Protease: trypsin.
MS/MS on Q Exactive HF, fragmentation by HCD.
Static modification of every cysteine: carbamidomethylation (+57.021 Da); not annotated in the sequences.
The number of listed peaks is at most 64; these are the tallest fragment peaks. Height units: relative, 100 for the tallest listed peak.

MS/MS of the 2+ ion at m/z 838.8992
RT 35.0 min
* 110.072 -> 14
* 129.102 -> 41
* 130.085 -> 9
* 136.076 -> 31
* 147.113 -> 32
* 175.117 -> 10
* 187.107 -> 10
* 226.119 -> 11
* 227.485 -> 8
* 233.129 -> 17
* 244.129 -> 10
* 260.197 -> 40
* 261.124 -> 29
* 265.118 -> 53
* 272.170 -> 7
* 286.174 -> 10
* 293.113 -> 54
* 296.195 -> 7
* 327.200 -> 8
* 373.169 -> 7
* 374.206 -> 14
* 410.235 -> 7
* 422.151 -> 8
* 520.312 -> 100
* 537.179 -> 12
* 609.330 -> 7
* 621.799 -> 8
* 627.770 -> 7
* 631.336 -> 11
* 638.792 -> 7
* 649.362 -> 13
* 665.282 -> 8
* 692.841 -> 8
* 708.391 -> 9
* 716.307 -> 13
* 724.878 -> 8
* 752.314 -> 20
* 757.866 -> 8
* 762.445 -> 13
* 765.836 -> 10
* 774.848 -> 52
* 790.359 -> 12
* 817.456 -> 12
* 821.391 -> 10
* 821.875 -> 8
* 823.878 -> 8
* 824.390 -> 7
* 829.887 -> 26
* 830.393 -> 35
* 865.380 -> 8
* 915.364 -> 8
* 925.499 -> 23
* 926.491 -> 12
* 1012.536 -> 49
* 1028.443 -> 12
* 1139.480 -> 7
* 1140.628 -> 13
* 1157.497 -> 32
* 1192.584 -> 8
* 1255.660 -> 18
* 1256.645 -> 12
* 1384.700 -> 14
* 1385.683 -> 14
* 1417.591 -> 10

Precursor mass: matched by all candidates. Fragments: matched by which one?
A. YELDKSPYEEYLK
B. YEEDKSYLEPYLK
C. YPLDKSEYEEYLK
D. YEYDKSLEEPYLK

Choice B, YEEDKSYLEPYLK. How many b and y ions match? 7 for A, 21 for B, 6 for C and 11 for D.

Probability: 90%
Assigned peaks:
y4: 520.312
b2: 293.113
a2: 265.118
y8: 1012.536
y1-H2O: 129.102
y2: 260.197
parent-NH3²⁺: 830.393
y1: 147.113
b9: 1157.497
immonium Y: 136.076
int PY: 261.124
parent-H2O²⁺: 829.887
y7: 925.499
b6: 752.314
y10: 1255.660
int PY-CO: 233.129
int PYL: 374.206
y11: 1384.700
y5: 649.362
y9: 1140.628
y6: 762.445
b8: 1028.443
b4: 537.179
y5-H2O: 631.336
int DK: 244.129
b11: 1417.591
y1-NH3: 130.085
b3: 422.151
b7: 915.364
b5: 665.282
y11²⁺: 692.841
b10²⁺: 627.770
b9-H2O: 1139.480
int EDK: 373.169